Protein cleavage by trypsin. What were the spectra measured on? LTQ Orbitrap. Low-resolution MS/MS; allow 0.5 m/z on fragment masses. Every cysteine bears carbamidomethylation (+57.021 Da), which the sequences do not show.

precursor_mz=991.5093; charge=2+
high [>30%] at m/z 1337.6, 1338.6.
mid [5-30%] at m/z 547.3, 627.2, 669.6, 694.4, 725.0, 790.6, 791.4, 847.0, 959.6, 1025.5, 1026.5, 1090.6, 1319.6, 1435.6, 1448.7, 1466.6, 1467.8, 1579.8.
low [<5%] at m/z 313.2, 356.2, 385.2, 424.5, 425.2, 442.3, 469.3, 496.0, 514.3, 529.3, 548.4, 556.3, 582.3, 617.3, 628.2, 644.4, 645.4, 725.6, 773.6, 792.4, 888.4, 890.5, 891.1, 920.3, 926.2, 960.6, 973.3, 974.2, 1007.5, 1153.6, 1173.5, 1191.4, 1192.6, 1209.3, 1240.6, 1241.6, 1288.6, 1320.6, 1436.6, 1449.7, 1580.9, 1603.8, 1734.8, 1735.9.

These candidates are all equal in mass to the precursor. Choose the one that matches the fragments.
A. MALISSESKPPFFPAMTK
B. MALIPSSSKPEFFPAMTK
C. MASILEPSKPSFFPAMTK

(C)
b and y ions matched to peaks: 11 for A, 9 for B and 19 for C.

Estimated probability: 99%
Assignments:
m/z 547.3: y5
m/z 694.4: y6
m/z 1025.5: y9
m/z 1153.6: y10
m/z 1240.6: y11
m/z 1337.6: y12
m/z 669.6: y12 2+
m/z 1466.6: y13
m/z 1579.8: y14
m/z 790.6: y14 2+
m/z 847.0: y15 2+
m/z 890.5: y16 2+
m/z 645.4: b6
m/z 1288.6: b12
m/z 1435.6: b13
m/z 1603.8: b15
m/z 1734.8: b16
m/z 529.3: y5-H2O
m/z 1007.5: y9-H2O
m/z 1319.6: y12-H2O
m/z 1448.7: y13-H2O
m/z 385.2: b4-H2O
m/z 627.2: b6-H2O
m/z 548.4: y5 13C
m/z 628.2: b6-H2O 13C
m/z 1026.5: y9 13C
m/z 1241.6: y11 13C
m/z 1338.6: y12 13C
m/z 1436.6: b13 13C
m/z 1580.9: y14 13C
m/z 1735.9: b16 13C